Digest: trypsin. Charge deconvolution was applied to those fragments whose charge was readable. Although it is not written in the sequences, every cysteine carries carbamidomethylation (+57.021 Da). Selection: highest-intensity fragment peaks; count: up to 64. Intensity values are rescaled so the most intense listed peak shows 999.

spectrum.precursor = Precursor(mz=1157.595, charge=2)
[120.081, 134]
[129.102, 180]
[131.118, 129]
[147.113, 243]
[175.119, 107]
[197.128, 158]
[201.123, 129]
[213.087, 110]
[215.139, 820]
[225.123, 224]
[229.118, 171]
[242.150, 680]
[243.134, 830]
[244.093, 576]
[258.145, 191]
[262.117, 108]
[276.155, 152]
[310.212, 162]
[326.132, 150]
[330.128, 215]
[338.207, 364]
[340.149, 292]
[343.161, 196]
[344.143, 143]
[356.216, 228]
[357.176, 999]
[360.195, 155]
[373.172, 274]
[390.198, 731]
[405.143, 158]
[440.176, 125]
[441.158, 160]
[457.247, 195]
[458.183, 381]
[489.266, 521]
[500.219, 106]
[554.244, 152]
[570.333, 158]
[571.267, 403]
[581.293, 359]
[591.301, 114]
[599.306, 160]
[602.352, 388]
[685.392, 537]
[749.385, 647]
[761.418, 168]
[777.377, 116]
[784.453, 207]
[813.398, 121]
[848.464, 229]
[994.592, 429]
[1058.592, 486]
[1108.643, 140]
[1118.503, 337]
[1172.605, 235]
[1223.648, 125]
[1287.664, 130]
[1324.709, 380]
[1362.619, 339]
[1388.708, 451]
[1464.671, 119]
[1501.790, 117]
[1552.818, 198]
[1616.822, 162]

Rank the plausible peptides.
EILQDVDITDNPLVM(ox)IVNEK - high, 99%

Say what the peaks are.
internal LQD 357.176; b2 243.134; a2 215.139; y3 390.198; internal LQ 242.150; y6 749.385; internal QD 244.093; y6-CH4SO 685.392; y4 489.266; y9 1058.592; y12 1388.708; y9-CH4SO 994.592; y5 602.352; y12-CH4SO 1324.709; b3-H2O 338.207; b5-H2O 581.293; y3-NH3 373.172; y1 147.113; b3 356.216; b2-H2O 225.123; internal DVD 330.128; y7-CH4SO 784.453; y14-CH4SO 1552.818; internal QDV 343.161; internal PLVM(ox) 457.247; y2-H2O 258.145; y1-H2O 129.102; internal DI 229.118; y14 1616.822; internal PLV 310.212; b5 599.306; internal PLVM(ox)I 570.333; internal LVM(ox) 360.195; y2 276.155; y10-CH4SO 1108.643; y11 1287.664; internal DI-CO 201.123; b7 813.398; y13 1501.790

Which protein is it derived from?
Probable Ufm1-specific protease 2 (SFRICE_002349, A0A2H1X1V6, Spodoptera frugiperda), residues 343 to 362 (other genes whose proteins hold it: 1).

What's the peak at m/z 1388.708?
m/z 1388.708, ion y12, the last 12 residues (TDNPLVMIVNEK), charge 1+.